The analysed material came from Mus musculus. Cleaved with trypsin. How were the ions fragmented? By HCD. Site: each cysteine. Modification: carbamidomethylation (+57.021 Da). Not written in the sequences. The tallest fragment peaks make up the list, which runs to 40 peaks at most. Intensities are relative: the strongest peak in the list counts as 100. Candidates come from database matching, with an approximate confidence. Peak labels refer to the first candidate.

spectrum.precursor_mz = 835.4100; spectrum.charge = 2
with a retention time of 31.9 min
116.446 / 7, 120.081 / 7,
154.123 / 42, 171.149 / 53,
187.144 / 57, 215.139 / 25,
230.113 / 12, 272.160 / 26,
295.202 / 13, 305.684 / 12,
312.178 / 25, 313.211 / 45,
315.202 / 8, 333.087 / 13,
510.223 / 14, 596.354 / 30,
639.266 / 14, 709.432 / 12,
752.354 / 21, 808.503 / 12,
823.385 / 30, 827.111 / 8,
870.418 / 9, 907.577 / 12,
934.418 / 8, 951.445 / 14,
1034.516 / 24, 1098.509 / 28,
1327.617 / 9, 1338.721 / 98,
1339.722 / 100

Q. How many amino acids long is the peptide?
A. A total of 15 residues.

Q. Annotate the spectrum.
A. 510.223 [y4] | 639.266 [y5] | 752.354 [y6] | 823.385 [y7] | 951.445 [y8] | 1098.509 [y9] | 1327.617 [y11] | 215.139 [b2] | 272.160 [b3] | 934.418 [y8-NH3] | 1034.516 [y9-CH4SO] | 187.144 [a2] | 230.113 [internal GAT] | 120.081 [imm. F]

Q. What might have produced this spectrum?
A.
1. TLGATQFQALEM[Oxidation]ESK: 99%

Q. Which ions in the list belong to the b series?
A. b2 and b3.

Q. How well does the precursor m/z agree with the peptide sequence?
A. The theoretical m/z is 835.4087, which gives an error of +1.5 ppm.

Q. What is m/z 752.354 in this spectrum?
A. Assignment for m/z 752.354: y6, i.e. the last 6 residues (LEMESK), charge 1+.

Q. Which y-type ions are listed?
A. y4, y5, y6, y7, y8, y9 and y11.